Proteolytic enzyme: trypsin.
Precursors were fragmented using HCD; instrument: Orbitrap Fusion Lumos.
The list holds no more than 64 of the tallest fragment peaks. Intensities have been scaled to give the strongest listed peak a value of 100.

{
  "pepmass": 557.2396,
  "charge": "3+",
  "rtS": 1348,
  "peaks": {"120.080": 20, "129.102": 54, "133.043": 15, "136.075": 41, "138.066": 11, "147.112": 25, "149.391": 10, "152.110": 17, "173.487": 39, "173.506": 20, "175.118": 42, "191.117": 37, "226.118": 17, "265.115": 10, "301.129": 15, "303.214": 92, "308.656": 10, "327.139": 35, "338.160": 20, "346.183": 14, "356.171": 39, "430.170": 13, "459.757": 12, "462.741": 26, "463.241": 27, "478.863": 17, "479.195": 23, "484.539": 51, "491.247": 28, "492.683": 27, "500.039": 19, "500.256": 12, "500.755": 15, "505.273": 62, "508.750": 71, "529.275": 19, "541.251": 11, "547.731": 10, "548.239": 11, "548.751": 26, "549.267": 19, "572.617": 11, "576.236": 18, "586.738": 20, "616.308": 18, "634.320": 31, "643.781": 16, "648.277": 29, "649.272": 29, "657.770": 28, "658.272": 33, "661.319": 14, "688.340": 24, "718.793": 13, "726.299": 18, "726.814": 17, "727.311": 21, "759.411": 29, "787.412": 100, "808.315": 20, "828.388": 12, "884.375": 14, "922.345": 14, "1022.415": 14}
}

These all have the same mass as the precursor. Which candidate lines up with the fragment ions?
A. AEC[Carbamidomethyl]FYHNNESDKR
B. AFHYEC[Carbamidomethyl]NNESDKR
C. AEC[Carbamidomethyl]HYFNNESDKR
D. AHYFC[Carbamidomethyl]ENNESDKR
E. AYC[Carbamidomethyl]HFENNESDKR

B, namely AFHYEC[Carbamidomethyl]NNESDKR. The counts of b and y ions that match are 7 for A, 13 for B, 7 for C, 8 for D and 7 for E.

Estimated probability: 99%
Assigned peaks: 175.118 = y1, 303.214 = y2, 152.110 = y2++, 505.273 = y4, 634.320 = y5, 1022.415 = y8, 576.236 = y9++, 657.770 = y10++, 726.299 = y11++, 484.539 = y11+++, 356.171 = b3, 648.277 = b5, 808.315 = b6, 922.345 = b7, 616.308 = y5-H2O, 308.656 = y5-H2O++, 649.272 = y10-NH3++, 338.160 = b3-H2O, 191.117 = a2, 430.170 = int HYE, 120.080 = imm F, 133.043 = imm C(cam), 136.075 = imm Y, 658.272 = y10++ M+1